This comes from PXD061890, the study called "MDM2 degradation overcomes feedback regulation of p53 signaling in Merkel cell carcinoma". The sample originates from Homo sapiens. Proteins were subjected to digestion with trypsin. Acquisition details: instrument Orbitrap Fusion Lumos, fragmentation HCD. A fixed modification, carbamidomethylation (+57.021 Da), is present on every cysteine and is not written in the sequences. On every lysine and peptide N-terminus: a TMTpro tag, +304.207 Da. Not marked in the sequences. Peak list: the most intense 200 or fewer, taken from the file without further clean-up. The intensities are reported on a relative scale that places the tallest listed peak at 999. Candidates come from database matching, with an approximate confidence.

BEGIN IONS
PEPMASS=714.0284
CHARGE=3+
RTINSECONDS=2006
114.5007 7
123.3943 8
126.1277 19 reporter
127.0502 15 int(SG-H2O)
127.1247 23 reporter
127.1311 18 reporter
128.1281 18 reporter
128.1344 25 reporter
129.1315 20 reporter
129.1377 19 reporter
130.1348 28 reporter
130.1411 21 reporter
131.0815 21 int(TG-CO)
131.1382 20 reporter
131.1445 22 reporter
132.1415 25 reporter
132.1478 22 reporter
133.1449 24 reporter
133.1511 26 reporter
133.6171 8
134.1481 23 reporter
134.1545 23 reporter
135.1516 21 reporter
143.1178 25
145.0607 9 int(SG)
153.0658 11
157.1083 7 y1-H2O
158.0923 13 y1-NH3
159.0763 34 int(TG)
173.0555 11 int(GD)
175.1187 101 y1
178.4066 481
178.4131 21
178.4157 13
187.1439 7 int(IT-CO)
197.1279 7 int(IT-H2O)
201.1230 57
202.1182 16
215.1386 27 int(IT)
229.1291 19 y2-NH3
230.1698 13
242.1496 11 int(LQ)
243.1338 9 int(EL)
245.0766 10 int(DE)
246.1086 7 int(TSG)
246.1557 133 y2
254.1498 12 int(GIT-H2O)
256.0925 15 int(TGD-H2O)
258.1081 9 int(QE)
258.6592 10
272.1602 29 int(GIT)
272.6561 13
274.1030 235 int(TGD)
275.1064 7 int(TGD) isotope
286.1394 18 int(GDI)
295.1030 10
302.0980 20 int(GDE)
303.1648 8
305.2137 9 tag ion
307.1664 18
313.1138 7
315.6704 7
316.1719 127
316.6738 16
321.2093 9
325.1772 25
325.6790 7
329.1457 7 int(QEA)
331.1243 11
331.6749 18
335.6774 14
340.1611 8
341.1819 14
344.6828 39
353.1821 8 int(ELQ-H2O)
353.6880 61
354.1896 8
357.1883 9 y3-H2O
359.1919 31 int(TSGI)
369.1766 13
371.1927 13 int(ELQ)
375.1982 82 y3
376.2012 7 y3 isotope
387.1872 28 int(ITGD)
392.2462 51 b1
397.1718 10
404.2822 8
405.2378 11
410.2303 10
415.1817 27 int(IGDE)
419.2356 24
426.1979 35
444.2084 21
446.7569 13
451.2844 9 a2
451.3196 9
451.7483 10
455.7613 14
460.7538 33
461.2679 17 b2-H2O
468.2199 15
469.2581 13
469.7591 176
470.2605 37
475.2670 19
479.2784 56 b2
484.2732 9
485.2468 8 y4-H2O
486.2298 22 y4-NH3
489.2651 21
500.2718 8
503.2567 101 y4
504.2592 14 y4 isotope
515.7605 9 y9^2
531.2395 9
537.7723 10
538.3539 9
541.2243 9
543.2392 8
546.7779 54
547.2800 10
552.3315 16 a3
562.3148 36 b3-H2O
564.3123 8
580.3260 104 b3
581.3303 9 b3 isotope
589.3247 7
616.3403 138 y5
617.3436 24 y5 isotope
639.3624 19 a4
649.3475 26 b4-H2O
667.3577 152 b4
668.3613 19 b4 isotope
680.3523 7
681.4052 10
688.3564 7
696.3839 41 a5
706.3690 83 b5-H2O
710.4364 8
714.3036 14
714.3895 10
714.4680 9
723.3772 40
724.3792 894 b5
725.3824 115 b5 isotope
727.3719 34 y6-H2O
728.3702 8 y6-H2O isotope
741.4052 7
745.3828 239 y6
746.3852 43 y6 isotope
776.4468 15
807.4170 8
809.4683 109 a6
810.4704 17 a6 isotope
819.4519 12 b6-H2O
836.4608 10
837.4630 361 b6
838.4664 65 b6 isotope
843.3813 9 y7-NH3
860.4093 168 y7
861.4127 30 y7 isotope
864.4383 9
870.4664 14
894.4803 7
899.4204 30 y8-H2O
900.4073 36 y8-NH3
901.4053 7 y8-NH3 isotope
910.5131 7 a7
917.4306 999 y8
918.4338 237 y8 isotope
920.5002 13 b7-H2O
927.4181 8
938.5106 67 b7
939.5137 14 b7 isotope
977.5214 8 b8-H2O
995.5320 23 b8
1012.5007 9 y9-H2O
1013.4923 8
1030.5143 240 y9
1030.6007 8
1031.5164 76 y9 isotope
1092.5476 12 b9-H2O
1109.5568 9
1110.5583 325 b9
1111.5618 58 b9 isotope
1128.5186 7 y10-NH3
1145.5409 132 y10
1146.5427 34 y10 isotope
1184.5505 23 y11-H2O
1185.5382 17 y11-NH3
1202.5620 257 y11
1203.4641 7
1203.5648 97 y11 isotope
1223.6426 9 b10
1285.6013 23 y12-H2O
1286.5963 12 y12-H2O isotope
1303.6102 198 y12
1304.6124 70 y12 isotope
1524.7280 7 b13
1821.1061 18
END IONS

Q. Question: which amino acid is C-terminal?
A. Arginine, symbol R.

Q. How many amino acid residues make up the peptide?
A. Residue count: 18.

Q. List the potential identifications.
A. SSTSGITGDIGDELQEAR (confident)

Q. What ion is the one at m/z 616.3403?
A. Peak m/z 616.3403 -> y5: the last 5 residues (LQEAR), charge 1+.

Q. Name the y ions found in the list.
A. y1, y2, y3, y4, y5, y6, y7, y8, y9, y10, y11 and y12.

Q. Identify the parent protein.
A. Chromodomain-helicase-DNA-binding protein 6 (CHD6, Q8TD26), residues 2055 to 2072.